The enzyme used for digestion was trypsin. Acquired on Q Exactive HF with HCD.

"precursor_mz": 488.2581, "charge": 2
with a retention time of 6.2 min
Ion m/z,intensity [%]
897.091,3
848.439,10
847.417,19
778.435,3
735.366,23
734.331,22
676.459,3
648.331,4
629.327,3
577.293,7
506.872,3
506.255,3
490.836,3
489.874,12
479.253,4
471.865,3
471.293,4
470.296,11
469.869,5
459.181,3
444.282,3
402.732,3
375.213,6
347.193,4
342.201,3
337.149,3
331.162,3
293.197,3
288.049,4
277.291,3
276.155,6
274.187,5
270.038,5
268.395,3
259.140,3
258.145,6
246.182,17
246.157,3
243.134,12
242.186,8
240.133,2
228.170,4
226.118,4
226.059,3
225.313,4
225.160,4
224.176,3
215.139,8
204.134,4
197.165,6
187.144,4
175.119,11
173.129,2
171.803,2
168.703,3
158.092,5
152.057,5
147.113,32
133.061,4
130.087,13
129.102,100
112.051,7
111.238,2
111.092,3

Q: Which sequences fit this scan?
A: KLSDANAEK
How sure: secure
Lower-ranked matches: none in contention

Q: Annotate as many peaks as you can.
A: y1-H2O+ (129.102), y1-NH3+ (130.087), y1+ (147.113), b2-H2O+ (224.176), b2-NH3+ (225.160), b2+ (242.186), b5++ (258.145), y2+ (276.155), y3+ (347.193), p-H2O++ (479.253), b6+ (629.327), y7+ (734.331), y8+ (847.417)

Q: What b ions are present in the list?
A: b2, b5 and b6.

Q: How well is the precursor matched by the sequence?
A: Error in ppm: -1.7 (calculated m/z 488.2589).